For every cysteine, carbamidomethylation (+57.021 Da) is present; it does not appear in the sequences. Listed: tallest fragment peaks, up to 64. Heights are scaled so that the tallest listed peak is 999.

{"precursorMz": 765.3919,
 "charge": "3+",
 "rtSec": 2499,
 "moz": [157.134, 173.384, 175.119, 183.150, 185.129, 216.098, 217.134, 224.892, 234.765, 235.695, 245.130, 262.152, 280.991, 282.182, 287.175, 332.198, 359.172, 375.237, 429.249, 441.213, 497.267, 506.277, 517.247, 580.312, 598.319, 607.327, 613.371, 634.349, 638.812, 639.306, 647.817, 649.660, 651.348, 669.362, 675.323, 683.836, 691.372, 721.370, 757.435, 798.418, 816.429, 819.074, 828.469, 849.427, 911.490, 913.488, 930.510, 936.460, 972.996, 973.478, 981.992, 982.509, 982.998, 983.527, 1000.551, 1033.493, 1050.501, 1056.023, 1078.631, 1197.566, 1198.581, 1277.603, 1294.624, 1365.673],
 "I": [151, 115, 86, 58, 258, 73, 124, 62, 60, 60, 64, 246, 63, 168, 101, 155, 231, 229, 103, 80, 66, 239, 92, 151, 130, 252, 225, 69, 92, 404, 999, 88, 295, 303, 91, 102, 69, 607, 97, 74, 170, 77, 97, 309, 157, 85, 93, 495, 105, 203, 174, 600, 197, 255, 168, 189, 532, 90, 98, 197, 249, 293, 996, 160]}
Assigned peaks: 157.134 a2; 175.119 y1; 185.129 b2; 216.098 internal SQ; 245.130 y4-NH3++; 262.152 y2; 282.182 internal PLA; 332.198 b3; 359.172 internal PFN; 375.237 y3; 429.249 b4; 506.277 y4; 517.247 y9-NH3++; 607.327 y5; 613.371 b6; 638.812 y11-H2O++; 639.306 y11-NH3++; 647.817 y11++; 721.370 y6; 828.469 b9; 849.427 y7; 936.460 y8; 972.996 y19-H2O++; 973.478 y19-NH3++; 981.992 y19++; 1000.551 b11; 1050.501 y9; 1197.566 y10; 1277.603 y11-NH3; 1294.624 y11; 1365.673 y12
Likeliest peptide: ALFPLAGSATAPFNSQNTMLSR (0.99)
Modified residues: none
Elemental formula: C101H160N28O31S
Calculated monoisotopic mass: 2293.1525 Da
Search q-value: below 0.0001
Protein: Uncharacterized protein (FEAC_13880, A0A0D8FUV0)
Taxon: Ferrimicrobium acidiphilum
Residues whose order the peaks leave open: A1-L2, L5-A6, G7-A9

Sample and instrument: The specimen is from Ferrimicrobium acidiphilum DSM 19497. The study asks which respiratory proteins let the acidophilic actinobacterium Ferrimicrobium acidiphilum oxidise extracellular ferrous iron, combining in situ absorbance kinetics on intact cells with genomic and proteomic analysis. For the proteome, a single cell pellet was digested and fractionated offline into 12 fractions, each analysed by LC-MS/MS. Sample details: strain: DSM 19497; material: cells. Protein cleavage by trypsin. Acquisition: HCD on Orbitrap Fusion.